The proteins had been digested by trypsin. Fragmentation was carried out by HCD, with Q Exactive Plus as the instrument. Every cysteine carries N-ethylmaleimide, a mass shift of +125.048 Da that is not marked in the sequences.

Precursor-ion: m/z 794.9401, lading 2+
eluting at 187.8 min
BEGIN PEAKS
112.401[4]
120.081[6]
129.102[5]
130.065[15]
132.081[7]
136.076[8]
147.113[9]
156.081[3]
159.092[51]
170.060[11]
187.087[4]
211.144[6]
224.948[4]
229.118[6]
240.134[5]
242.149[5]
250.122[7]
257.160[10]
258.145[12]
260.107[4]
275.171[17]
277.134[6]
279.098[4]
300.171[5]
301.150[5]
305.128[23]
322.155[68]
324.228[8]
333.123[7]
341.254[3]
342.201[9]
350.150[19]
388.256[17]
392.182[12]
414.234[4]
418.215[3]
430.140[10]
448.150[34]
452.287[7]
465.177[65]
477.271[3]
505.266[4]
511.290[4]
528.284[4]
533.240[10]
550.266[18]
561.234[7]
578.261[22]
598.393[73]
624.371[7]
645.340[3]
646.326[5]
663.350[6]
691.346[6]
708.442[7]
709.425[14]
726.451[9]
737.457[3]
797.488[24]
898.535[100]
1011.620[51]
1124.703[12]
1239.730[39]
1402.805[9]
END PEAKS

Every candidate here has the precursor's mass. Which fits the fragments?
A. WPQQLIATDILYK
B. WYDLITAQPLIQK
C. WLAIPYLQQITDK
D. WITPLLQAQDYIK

Option B: WYDLITAQPLIQK. b and y ion matches: 2 for A, 15 for B, 3 for C and 3 for D.

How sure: 99%
Assigned peaks:
  147.113 y1
  275.171 y2
  388.256 y3
  598.393 y5
  726.451 y6
  797.488 y7
  898.535 y8
  1011.620 y9
  1124.703 y10
  1239.730 y11
  1402.805 y12
  350.150 b2
  465.177 b3
  578.261 b4
  691.346 b5
  129.102 y1-H2O
  257.160 y2-H2O
  258.145 y2-NH3
  709.425 y6-NH3
  322.155 a2
  550.266 a4
  663.350 a5
  211.144 int. PL
  229.118 int. DL
  242.149 int. IQ
  279.098 int. YD
  301.150 int. TAQ
  324.228 int. PLI
  342.201 int. DLI
  392.182 int. YDL
  414.234 int. ITAQ
  452.287 int. QPLI
  505.266 int. YDLI
  136.076 immonium Y
  159.092 immonium W